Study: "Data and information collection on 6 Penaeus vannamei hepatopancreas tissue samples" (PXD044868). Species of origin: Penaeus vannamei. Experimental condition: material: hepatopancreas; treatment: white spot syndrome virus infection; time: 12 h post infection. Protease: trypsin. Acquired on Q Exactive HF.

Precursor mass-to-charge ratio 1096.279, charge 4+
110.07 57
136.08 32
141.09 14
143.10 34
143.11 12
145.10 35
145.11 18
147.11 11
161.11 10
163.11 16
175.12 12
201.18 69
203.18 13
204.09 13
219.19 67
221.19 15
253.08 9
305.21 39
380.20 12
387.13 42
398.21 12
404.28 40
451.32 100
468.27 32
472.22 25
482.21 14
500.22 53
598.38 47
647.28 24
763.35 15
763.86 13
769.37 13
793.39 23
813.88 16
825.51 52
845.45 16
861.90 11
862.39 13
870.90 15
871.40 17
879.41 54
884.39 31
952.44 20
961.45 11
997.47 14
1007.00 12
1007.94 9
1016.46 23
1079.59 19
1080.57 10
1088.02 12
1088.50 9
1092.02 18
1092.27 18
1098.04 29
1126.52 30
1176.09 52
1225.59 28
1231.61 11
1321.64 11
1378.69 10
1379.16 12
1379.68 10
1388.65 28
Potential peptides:
1. (itraq8)-YGEDDIEVYHTNYQPLEFTVAHRPENDC(cam)YAK(itraq8) (90%)
Formula: C181[13C]14H285N49[15N]2O62S; Theoretical neutral mass: 4381.0847 Da; Matched intensity: 45%; From protein: thioredoxin-disulfide reductase (NADPH) (C7M84_005499, A0A3R7N326); Protein positions: 491-521; Protein's organism: Penaeus vannamei; Precursor neutral mass: 4381.087 Da
Assignments: {"Imm-H": 110.07, "Imm-Y": 136.08, "cleaved tag": 305.21, "y1": 451.32, "b1": 468.27, "y5-NH3 2+": 472.22, "b10 2+": 763.35, "b4": 769.37, "b11 2+": 813.88, "y4": 845.45, "b12-H2O 2+": 861.90, "b12-NH3 2+": 862.39, "b12 2+": 870.90, "b12 2+ 13C": 871.40, "b5": 884.39, "b13 2+": 952.44, "b6": 997.47, "b14-NH3 2+": 1007.94, "b14 2+": 1016.46, "p-NH3 4+": 1092.02, "p-NH3 4+ 13C": 1092.27, "b7": 1126.52, "y17 2+": 1176.09, "b8": 1225.59, "y18-NH3 2+": 1231.61, "y19 2+": 1321.64, "y20 2+": 1378.69, "b9": 1388.65}